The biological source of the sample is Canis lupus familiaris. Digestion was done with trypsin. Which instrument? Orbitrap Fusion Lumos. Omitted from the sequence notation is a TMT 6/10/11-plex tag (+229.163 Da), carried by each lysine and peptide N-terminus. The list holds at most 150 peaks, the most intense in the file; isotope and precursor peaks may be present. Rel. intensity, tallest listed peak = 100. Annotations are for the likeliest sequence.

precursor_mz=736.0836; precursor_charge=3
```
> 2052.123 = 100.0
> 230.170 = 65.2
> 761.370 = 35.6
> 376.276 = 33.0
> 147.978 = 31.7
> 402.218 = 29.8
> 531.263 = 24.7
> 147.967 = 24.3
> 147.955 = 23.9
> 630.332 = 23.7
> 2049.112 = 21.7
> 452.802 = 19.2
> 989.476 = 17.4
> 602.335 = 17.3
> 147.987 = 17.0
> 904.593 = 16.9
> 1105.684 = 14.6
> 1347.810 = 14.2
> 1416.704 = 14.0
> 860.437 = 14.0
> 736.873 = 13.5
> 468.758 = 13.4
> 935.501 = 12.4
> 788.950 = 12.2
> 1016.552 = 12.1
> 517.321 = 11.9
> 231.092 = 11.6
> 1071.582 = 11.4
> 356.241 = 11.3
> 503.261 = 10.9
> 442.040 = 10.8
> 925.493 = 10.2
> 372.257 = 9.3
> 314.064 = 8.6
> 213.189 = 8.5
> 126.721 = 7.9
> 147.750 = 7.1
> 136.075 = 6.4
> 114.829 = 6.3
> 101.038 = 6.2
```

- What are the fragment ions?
  376.276: y1
904.593: y4
452.802: y4^2+
517.321: y5^2+
788.950: y10^2+
402.218: b2
531.263: b3
630.332: b4
761.370: b5
860.437: b6
989.476: b7
1416.704: b11
503.261: a3
602.335: a4
230.170: intact tag

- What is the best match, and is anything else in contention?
  GDEVMVELAENGKK
Reliability: secure
Close rivals: nothing close

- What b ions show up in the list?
  b2, b3, b4, b5, b6, b7 and b11.

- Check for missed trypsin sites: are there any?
  Missed after K13; count 1.